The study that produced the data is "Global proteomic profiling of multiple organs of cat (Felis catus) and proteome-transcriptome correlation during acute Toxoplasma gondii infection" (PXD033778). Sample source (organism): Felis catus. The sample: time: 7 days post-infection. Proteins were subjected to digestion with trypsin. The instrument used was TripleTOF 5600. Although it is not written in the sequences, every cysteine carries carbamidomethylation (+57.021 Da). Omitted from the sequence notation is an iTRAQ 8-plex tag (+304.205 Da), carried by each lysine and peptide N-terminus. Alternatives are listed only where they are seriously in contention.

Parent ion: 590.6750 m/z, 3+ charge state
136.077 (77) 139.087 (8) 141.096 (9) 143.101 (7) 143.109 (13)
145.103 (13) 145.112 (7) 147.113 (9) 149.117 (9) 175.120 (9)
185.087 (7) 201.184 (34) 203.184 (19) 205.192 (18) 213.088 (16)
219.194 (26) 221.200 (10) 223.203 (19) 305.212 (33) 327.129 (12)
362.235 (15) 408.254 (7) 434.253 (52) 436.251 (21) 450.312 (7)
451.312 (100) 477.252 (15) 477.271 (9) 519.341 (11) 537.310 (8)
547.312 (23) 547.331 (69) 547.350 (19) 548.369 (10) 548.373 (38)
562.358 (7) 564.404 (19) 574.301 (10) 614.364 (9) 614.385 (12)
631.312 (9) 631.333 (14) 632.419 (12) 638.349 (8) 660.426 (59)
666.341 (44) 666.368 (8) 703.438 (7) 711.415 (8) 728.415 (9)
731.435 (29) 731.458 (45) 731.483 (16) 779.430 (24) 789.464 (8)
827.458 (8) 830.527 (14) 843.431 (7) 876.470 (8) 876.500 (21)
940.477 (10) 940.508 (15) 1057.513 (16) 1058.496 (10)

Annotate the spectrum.
451.31 = y1 | 136.08 = immonium Y | 547.33 = b2 | 660.43 = b3 | 434.25 = b1 | 731.46 = b4 | 305.21 = tag ion | 940.51 = y5 | 830.53 = b5 | 327.13 = PDN internal | 614.39 = y2 | 632.42 = a3 | 519.34 = a2 | 728.42 = y3

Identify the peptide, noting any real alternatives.
ELLAVPDNYK
Probability correct: 0.99
Other contenders: nothing close

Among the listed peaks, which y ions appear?
y1, y2, y3 and y5.

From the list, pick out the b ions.
b1, b2, b3, b4 and b5.

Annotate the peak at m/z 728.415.
The ion at m/z 728.415 is y3, corresponding to the last 3 residues (NYK), charge 1+.